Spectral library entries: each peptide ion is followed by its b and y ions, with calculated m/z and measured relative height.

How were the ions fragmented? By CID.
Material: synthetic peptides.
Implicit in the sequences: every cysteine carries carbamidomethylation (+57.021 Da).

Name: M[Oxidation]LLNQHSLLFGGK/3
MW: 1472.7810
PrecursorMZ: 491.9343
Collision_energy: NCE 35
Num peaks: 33
147.113 1 y1
204.616 1 y4(2+)
261.127 11 b2
261.156 11 y3
261.158 11 y5(2+)
361.216 1 y7(2+)
374.211 6 b3
377.189 3 b6(2+)
408.224 8 y4
420.705 4 b7(2+)
429.745 3 y8(2+)
477.247 3 b8(2+)
488.254 1 b4
521.308 7 y5
533.789 2 b9(2+)
550.796 33 y10(2+)
607.324 100 b10(2+)
607.338 100 y11(2+)
616.312 1 b5
634.392 3 y6
635.834 2 b11(2+)
663.880 14 y12(2+)
664.345 14 b12(2+)
721.424 7 y7
753.371 1 b6
840.403 1 b7
858.483 2 y8
953.487 1 b8
986.542 1 y9
1066.571 1 b9
1100.585 1 y10
1213.640 1 b10
1213.669 1 y11

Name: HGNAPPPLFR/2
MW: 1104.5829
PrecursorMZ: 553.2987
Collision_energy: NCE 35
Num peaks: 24
175.119 1 y1
195.088 19 b2
239.114 1 b5(2+)
309.131 17 b3
315.192 1 y5(2+)
322.187 1 y2
336.167 1 b7(2+)
363.719 4 y6(2+)
380.168 61 b4
399.237 1 y7(2+)
435.271 1 y3
456.259 1 y8(2+)
477.220 3 b5
484.769 1 y9(2+)
532.324 4 y4
574.273 1 b6
629.377 7 y5
671.326 1 b7
726.430 100 y6
784.410 3 b8
797.467 29 y7
911.510 36 y8
931.478 4 b9
968.531 19 y9

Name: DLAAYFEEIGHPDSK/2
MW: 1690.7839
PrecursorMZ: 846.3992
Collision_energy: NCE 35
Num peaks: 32
300.155 21 b3
349.172 5 y3
371.193 15 b4
377.198 1 y7(2+)
441.719 1 y8(2+)
446.225 93 y4
506.241 6 y9(2+)
534.256 13 b5
579.775 2 y10(2+)
583.283 22 y5
640.305 76 y6
661.307 23 y11(2+)
681.324 10 b6
696.825 41 y12(2+)
729.830 1 b13(2+)
732.344 51 y13(2+)
753.389 43 y7
788.886 28 y14(2+)
810.367 12 b7
882.432 32 y8
939.409 27 b8
1011.474 50 y9
1052.494 22 b9
1109.515 18 b10
1158.543 100 y10
1246.574 97 b11
1321.606 50 y11
1343.627 4 b12
1392.643 19 y12
1458.654 50 b13
1463.680 5 y13
1545.686 4 b14

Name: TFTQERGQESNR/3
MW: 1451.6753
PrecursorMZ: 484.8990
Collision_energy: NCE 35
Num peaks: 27
145.085 1 y2(2+)
175.119 1 y1
249.123 12 b2
253.122 1 y4(2+)
289.162 1 y2
317.151 1 y5(2+)
345.662 1 y6(2+)
350.171 2 b3
376.194 8 y3
382.190 1 b6(2+)
423.712 2 y7(2+)
474.730 1 b8(2+)
488.234 1 y8(2+)
505.237 3 y4
539.252 1 b9(2+)
552.263 11 y9(2+)
582.768 1 b10(2+)
602.787 100 y10(2+)
607.272 1 b5
633.295 1 y5
639.789 1 b11(2+)
676.321 2 y11(2+)
690.317 1 y6
763.373 1 b6
820.395 1 b7
948.453 1 b8
1103.519 1 y9

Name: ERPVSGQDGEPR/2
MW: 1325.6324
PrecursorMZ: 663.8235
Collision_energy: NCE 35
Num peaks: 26
272.172 79 y2
286.151 9 b2
313.666 1 b6(2+)
383.204 1 b3
401.214 1 y3
423.191 1 y8(2+)
458.236 65 y4
463.720 1 b9(2+)
472.725 1 y9(2+)
482.272 1 b4
521.252 8 y10(2+)
528.241 1 b10(2+)
569.304 2 b5
573.263 2 y5
599.302 75 y11(2+)
626.326 1 b6
701.321 1 y6
754.384 2 b7
758.343 3 y7
845.375 7 y8
869.411 82 b8
926.433 9 b9
944.443 2 y9
1041.496 46 y10
1055.475 100 b10
1152.528 1 b11

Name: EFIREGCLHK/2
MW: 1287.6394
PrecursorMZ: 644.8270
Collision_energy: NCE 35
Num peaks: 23
277.118 3 b2
284.172 10 y2
366.687 1 b6(2+)
372.179 2 y6(2+)
390.202 2 b3
397.256 4 y3
446.703 7 b7(2+)
450.229 4 y7(2+)
503.245 3 b8(2+)
506.771 13 y8(2+)
546.303 12 b4
557.286 3 y4
571.774 100 b9(2+)
614.308 43 y5
675.346 18 b5
732.367 6 b6
743.350 9 y6
892.398 14 b7
899.452 6 y7
1005.482 86 b8
1012.536 4 y8
1142.541 38 b9
1159.604 1 y9

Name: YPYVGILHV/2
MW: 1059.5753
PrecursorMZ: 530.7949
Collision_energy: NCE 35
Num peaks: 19
241.160 1 y4(2+)
255.145 13 y2
261.123 21 b2
319.205 1 y6(2+)
368.229 10 y3
400.737 10 y7(2+)
424.187 15 b3
449.263 100 y8(2+)
472.255 73 b8(2+)
481.313 28 y4
523.255 17 b4
538.335 44 y5
580.277 2 b5
637.403 29 y6
693.361 5 b6
800.466 54 y7
806.445 15 b7
897.519 12 y8
943.504 2 b8

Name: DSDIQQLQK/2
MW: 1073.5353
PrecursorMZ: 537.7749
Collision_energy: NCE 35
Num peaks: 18
203.066 7 b2
275.171 15 y2
318.093 31 b3
322.690 1 y5(2+)
379.232 2 y6(2+)
388.255 16 y3
431.177 39 b4
436.745 15 y7(2+)
480.261 3 y8(2+)
516.314 40 y4
559.236 13 b5
644.373 100 y5
687.294 13 b6
757.457 21 y6
800.378 26 b7
872.484 27 y7
928.437 47 b8
959.516 1 y8

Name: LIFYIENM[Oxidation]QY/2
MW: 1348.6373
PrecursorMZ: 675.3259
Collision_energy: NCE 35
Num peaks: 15
227.175 12 b2
310.140 8 y2
374.244 28 b3
457.175 9 y3
537.307 51 b4
571.218 81 y4
650.391 100 b5
700.261 58 y5
779.434 70 b6
813.345 47 y6
893.477 7 b7
976.408 35 y7
1040.512 14 b8
1123.476 9 y8
1168.571 36 b9

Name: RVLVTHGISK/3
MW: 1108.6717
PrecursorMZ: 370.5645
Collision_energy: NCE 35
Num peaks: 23
128.592 1 b2(2+)
147.113 1 y1
202.629 1 y4(2+)
234.145 1 y2
234.668 20 b4(2+)
271.158 1 y5(2+)
347.229 7 y3
369.261 4 b3
404.250 100 y4
427.758 2 y8(2+)
468.329 74 b4
477.293 2 y9(2+)
482.290 60 b9(2+)
541.309 42 y5
569.377 62 b5
642.357 18 y6
706.436 6 b6
741.425 2 y7
763.457 3 b7
854.509 1 y8
876.541 1 b8
953.578 1 y9
963.573 1 b9

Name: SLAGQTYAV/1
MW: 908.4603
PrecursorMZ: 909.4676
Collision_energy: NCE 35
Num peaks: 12
272.160 1 b3
329.182 1 b4
352.187 2 y3
453.234 9 y4
457.241 15 b5
558.288 24 b6
581.293 4 y5
638.314 12 y6
709.352 28 y7
721.352 64 b7
792.389 100 b8
822.436 1 y8

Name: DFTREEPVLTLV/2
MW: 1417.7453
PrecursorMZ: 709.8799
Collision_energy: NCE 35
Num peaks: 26
231.170 6 y2
263.103 1 b2
332.218 9 y3
364.150 1 b3
438.198 1 b7(2+)
445.302 6 y4
487.733 1 b8(2+)
520.251 1 b4
528.308 2 y9(2+)
544.275 7 b9(2+)
544.370 7 y5
578.832 3 y10(2+)
594.798 33 b10(2+)
641.423 21 y6
649.294 2 b5
651.340 100 b11(2+)
770.466 1 y7
778.337 19 b6
875.389 1 b7
899.508 1 y8
974.458 20 b8
1055.609 1 y9
1087.542 39 b9
1156.657 1 y10
1188.589 25 b10
1301.674 1 b11

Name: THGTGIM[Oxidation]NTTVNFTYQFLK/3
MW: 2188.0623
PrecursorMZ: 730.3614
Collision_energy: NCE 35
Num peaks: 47
227.606 2 b5(2+)
239.114 3 b2
260.197 6 y2
268.166 1 y4(2+)
284.148 4 b6(2+)
296.135 3 b3
397.183 5 b4
400.221 7 y6(2+)
407.265 22 y3
414.687 8 b8(2+)
454.204 6 b5
465.211 27 b9(2+)
473.755 4 y7(2+)
515.735 27 b10(2+)
530.777 16 y8(2+)
535.324 23 y4
565.269 33 b11(2+)
567.289 16 b6
580.311 19 y9(2+)
622.290 29 b12(2+)
681.359 9 y11(2+)
695.825 24 b13(2+)
698.387 70 y5
714.324 31 b7
738.380 11 y12(2+)
746.348 10 b14(2+)
799.435 65 y6
811.898 9 y13(2+)
827.880 14 b15(2+)
828.367 14 b8
868.440 4 y14(2+)
896.951 3 y15(2+)
929.415 22 b9
946.503 44 y7
947.474 27 y16(2+)
965.444 30 b17(2+)
975.985 6 y17(2+)
1021.986 67 b18(2+)
1030.462 15 b10
1044.515 6 y18(2+)
1060.546 100 y8
1129.531 14 b11
1159.615 32 y9
1243.574 6 b12
1260.662 9 y10
1361.710 1 y11
1475.753 1 y12